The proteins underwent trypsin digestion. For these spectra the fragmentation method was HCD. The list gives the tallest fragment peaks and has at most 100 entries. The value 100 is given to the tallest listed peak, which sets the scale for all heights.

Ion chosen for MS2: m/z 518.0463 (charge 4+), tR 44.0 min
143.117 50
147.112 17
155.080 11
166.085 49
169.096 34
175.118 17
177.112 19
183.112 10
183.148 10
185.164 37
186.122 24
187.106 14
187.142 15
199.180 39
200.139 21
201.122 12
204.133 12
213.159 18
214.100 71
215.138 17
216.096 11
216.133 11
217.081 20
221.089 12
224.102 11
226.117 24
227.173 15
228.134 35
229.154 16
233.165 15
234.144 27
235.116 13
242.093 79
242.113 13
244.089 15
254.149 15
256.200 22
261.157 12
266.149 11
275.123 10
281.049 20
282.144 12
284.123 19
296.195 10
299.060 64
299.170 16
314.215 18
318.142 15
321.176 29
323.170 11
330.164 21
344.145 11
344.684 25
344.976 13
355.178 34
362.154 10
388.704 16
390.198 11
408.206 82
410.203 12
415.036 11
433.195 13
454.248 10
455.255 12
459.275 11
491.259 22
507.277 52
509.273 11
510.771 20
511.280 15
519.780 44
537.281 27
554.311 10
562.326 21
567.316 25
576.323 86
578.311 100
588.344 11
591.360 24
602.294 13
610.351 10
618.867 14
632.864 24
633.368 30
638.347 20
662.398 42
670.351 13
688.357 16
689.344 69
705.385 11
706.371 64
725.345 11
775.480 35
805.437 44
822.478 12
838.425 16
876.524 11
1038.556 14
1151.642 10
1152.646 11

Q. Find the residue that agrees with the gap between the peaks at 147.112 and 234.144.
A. Observed 87.032, residue mass 87.032, matched to serine (S).

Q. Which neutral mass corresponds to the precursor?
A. Subtract 1.00728 from the m/z and multiply the result by 4: 2068.156 Da.

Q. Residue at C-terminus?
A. Residue: lysine (K).

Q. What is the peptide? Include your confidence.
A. (cam)-KKPAGPSVSELIVQAVSSSK [probable, 85%]; else K(cam)KPAGPSVSELIVQAVSSSK [outside chance, 5%]
These differ only in where the modification sits.

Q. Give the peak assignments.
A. 147.112 y1; 186.122 b1; 216.133 y2-H2O; 224.102 internal GPS-H2O; 226.117 internal PAG; 234.144 y2; 242.113 internal GPS; 299.170 internal VQA; 314.215 b2; 321.176 y3; 323.170 internal PAGP; 330.164 internal SEL; 344.684 y7-H2O++; 390.198 y4-H2O; 408.206 y4; 410.203 internal PAGPS; 455.255 b9++; 507.277 y5; 509.273 internal PAGPSV; 510.771 b10-H2O++; 519.780 b10++; 567.316 b11-H2O++; 576.323 b11++; 578.311 y6; 632.864 b12++; 633.368 b12++ 13C; 688.357 y7-H2O; 689.344 y7-NH3; 706.371 y7; 805.437 y8; 822.478 b8; 1038.556 b10; 1151.642 b11; 1152.646 b11 13C

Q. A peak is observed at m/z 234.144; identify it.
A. m/z 234.144 is y2: the last 2 residues (SK), charge 1+.

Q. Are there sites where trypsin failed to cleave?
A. 1, namely after K1.